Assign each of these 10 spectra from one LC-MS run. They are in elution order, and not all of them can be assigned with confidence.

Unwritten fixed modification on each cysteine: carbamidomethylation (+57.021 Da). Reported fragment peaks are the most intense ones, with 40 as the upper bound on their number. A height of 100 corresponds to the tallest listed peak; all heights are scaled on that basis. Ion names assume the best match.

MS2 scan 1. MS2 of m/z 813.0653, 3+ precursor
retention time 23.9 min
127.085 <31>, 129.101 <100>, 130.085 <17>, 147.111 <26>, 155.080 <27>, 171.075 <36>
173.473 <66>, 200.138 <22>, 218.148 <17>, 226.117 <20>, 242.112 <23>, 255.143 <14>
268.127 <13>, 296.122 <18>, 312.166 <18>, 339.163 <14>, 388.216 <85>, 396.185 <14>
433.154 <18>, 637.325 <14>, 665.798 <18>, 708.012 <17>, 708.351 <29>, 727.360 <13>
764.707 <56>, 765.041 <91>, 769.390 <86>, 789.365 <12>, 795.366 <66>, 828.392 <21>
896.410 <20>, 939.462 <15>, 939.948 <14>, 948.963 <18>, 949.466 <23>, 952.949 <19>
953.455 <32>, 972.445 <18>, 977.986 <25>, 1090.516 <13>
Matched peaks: 953.455 = y16^2 | 896.410 = b17^2
Candidate peptides:
* APPPPASIPMPDDRDAYEEIVR at M+1 (tentative)
* AAVNGYSGSDTVGAGFTQAKEHIR at M+1 (doubtful)

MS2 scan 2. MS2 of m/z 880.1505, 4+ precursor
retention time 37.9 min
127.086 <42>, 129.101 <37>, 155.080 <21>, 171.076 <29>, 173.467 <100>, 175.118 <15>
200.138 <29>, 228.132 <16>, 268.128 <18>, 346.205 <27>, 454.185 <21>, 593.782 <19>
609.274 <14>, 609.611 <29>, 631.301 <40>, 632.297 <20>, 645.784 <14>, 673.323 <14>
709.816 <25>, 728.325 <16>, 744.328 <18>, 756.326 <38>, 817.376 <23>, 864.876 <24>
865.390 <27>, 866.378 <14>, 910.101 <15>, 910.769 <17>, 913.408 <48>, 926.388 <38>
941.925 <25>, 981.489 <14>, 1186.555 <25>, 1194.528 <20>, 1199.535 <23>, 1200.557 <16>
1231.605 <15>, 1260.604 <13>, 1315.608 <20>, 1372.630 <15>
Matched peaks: 346.205 = y4 | 631.301 = y7 | 817.376 = y9 | 1186.555 = y13 | 593.782 = y13^2 | 756.326 = b8 | 926.388 = b10 | 645.784 = b14^2 | 709.816 = b16^2 | 129.101 = y1-H2O | 200.138 = y2-H2O | 1372.630 = y31-H2O^2 | 609.274 = b7-H2O | 728.325 = a8 | 268.128 = int. P(+15.99)GP
Candidate peptides:
* GAP(+15.99)GDRGEP(+15.99)GPP(+15.99)GPAGFAGPP(+15.99)GADGQP(+15.99)GAKGEP(+15.99)GDAGAK (doubtful)

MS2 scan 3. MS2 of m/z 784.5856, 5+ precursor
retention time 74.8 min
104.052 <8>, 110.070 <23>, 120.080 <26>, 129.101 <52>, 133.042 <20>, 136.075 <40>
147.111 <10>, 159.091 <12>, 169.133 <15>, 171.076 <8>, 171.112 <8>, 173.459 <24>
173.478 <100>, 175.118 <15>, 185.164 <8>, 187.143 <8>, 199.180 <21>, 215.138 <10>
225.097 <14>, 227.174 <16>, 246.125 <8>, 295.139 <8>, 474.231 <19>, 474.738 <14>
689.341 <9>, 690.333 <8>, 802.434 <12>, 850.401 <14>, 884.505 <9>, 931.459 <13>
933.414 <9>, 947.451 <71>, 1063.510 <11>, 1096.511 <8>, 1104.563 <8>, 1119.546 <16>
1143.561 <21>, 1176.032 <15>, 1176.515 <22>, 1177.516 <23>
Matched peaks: 175.118 = y1 | 850.401 = y7 | 947.451 = y8 | 474.231 = y8^2 | 1143.561 = y10 | 884.505 = b9 | 1176.032 = b21^2 | 104.052 = imm M | 110.070 = imm H | 120.080 = imm F | 133.042 = imm C(cam) | 136.075 = imm Y
Candidate peptides:
* IKVSKAAADLMTYCDAHACEDPLITPVPTSENPFR at M+1 (tentative)

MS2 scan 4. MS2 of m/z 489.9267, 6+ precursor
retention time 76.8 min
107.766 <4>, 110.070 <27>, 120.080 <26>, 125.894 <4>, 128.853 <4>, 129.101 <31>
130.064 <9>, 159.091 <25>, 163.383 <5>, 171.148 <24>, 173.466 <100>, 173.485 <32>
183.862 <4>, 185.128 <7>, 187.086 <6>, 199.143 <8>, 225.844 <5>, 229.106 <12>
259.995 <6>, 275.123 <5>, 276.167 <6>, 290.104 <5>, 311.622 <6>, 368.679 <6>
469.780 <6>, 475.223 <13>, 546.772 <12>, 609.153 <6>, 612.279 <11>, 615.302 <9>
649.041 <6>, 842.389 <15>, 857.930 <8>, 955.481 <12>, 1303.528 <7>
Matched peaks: 475.223 = y4 | 612.279 = y5 | 842.389 = y7 | 955.481 = y8 | 546.772 = y9^2 | 615.302 = y10^2 | 857.930 = y15^2 | 229.106 = y4-H2O^2 | 110.070 = imm H | 120.080 = imm F | 159.091 = imm W
Candidate peptides:
* ATNSSWVVVFKALVTTHHLMVHGNER at M+1 (fairly confident)
PTMs: none
Bond coverage: 7 of 25
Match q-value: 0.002

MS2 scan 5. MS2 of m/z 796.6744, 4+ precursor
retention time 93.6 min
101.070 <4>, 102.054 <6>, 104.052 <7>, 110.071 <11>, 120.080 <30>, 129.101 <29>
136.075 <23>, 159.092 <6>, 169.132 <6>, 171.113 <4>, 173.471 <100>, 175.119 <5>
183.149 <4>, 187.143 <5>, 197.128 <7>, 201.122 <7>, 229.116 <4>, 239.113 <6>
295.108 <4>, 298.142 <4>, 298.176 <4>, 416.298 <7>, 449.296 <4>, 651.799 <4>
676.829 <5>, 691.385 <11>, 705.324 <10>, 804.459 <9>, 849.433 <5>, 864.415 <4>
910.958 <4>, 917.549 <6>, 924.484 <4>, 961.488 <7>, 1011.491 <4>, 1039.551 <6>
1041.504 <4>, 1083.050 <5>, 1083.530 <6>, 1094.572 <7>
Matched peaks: 175.119 = y1 | 691.385 = y5 | 804.459 = y6 | 917.549 = y7 | 1041.504 = b18^2 | 910.958 = b16-NH3^2 | 183.149 = a2 | 101.070 = imm Q | 102.054 = imm E | 120.080 = imm F | 159.092 = imm W
Candidate peptides:
* LPVGFTFSFPCQQSKIDEAILITWTKR at M+1 (tentative)

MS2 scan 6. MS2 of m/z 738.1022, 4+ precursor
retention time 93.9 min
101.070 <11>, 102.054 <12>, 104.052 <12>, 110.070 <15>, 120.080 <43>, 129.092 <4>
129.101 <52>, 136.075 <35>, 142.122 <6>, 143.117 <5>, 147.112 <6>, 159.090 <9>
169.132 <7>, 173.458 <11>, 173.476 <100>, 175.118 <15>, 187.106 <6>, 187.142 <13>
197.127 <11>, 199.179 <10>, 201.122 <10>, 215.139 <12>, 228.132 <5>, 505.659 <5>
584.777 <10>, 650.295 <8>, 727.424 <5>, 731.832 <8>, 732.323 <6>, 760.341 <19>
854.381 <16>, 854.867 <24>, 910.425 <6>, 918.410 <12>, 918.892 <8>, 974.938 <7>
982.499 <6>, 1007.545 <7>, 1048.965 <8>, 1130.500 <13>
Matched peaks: 175.118 = y1 | 584.777 = y10^2 | 650.295 = y11^2 | 731.832 = y12^2 | 760.341 = y13^2 | 854.381 = y15^2 | 918.892 = y16^2 | 1048.965 = y18^2 | 1130.500 = y19^2 | 215.139 = b2 | 197.127 = b2-H2O | 982.499 = b8-H2O | 918.410 = b16-NH3^2 | 187.142 = a2 | 201.122 = int. LS | 102.054 = imm E | 104.052 = imm M | 120.080 = imm F | 136.075 = imm Y
Candidate peptides:
* LTEAFKYFLQ(+0.98)GMGYMASSCMTRLSR (leaning)

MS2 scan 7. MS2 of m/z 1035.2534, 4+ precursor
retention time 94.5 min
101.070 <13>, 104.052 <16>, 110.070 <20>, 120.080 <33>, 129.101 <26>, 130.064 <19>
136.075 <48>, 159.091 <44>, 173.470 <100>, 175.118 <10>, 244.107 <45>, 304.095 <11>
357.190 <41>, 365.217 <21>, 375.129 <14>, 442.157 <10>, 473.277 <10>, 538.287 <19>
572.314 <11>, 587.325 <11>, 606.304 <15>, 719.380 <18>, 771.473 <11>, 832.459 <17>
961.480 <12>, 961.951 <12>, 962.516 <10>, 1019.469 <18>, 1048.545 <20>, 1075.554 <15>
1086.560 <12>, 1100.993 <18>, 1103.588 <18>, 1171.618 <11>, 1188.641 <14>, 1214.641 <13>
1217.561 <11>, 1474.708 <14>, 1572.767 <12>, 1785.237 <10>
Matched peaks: 771.473 = y6 | 1214.641 = y10 | 1474.708 = y12 | 961.951 = y16^2 | 1019.469 = y17^2 | 1100.993 = y18^2 | 244.107 = b2 | 357.190 = b3 | 1075.554 = b10 | 538.287 = b10^2 | 1188.641 = b11 | 129.101 = y1-H2O | 1171.618 = b11-NH3 | 304.095 = int. GDM | 375.129 = int. GDMA | 442.157 = int. YYD | 101.070 = imm Q | 104.052 = imm M | 110.070 = imm H | 120.080 = imm F | 136.075 = imm Y | 159.091 = imm W
Candidate peptides:
* WGLLPVSHNALLVGDMAYYDFN(+0.98)GEMEQEADRINLQK (leaning)
* WGLLPVSHNALLVGDMAYYDFNGEMEQEADRINLQK at M+1 (doubtful)

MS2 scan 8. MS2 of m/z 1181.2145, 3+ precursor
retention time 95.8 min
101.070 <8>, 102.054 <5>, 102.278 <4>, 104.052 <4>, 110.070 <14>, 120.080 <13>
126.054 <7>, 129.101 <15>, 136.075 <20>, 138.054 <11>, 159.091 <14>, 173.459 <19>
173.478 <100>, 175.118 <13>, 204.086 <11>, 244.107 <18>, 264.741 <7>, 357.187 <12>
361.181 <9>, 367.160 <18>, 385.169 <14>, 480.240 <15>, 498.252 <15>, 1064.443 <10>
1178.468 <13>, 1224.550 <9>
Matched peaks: 175.118 = y1 | 361.181 = y3 | 1178.468 = y10 | 244.107 = b2 | 357.187 = b3 | 101.070 = imm Q | 102.054 = imm E | 104.052 = imm M | 110.070 = imm H | 120.080 = imm F | 136.075 = imm Y | 159.091 = imm W
Candidate peptides:
* WGLLPVSHNALLVGDMAYYDFNGEMEQEADR at M+1 (tentative)

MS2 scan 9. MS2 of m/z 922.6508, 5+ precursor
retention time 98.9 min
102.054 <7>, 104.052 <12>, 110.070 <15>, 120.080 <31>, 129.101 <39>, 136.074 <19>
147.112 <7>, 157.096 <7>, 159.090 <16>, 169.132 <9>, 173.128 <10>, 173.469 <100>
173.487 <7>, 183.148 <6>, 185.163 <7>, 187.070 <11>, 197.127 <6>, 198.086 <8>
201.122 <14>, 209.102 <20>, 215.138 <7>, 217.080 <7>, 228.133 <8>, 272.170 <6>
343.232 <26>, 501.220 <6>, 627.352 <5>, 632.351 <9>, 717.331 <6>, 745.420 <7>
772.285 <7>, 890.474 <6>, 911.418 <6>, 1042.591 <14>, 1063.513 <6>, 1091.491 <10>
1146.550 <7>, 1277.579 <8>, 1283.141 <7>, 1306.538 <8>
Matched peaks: 147.112 = y1 | 343.232 = y3 | 1091.491 = y10 | 1277.579 = y11 | 209.102 = b2 | 772.285 = b7 | 717.331 = b12^2 | 129.101 = y1-H2O | 102.054 = imm E | 104.052 = imm M | 110.070 = imm H | 120.080 = imm F | 136.074 = imm Y | 159.090 = imm W
Candidate peptides:
* AHTMTDDVTFWKWISLNTVALVTDNAVYHWSMEGESQPVK at M+2 (tentative)

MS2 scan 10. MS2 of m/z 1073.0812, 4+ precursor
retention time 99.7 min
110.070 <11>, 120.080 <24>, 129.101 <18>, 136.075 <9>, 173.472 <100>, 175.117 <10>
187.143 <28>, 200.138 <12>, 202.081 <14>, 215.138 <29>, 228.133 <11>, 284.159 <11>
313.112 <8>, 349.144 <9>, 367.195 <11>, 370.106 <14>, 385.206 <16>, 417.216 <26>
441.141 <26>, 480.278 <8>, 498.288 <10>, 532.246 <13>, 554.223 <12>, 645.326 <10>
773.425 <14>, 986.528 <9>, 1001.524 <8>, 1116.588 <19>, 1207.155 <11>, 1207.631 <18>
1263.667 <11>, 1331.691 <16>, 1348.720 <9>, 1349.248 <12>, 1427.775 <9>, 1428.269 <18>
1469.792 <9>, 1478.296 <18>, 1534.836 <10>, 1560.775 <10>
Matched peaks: 175.117 = y1 | 417.216 = y3 | 532.246 = y4 | 645.326 = y5 | 773.425 = y6 | 1116.588 = y9 | 1207.155 = y21^2 | 1263.667 = y22^2 | 1348.720 = y24^2 | 1427.775 = y26^2 | 1478.296 = y27^2 | 1534.836 = y28^2 | 215.138 = b2 | 1469.792 = y27-NH3^2 | 385.206 = b4-H2O | 498.288 = b5-H2O | 187.143 = a2 | 200.138 = int. LN-CO | 202.081 = int. SN | 228.133 = int. LN | 120.080 = imm F | 1428.269 = y26^2 13C
Candidate peptides:
* TLTSLNIESNFITGTGILALVEALKENDTLTEIKIDNQR at M+1 (fairly confident)
PTMs: none
Bond coverage: 13 of 38
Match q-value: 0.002

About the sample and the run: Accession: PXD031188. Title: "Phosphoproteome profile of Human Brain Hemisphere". The sample material stems from Homo sapiens. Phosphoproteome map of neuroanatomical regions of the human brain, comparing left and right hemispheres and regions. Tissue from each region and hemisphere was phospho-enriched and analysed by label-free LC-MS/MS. Proteins were subjected to digestion with trypsin. Instrument: Orbitrap Fusion; fragmentation: HCD.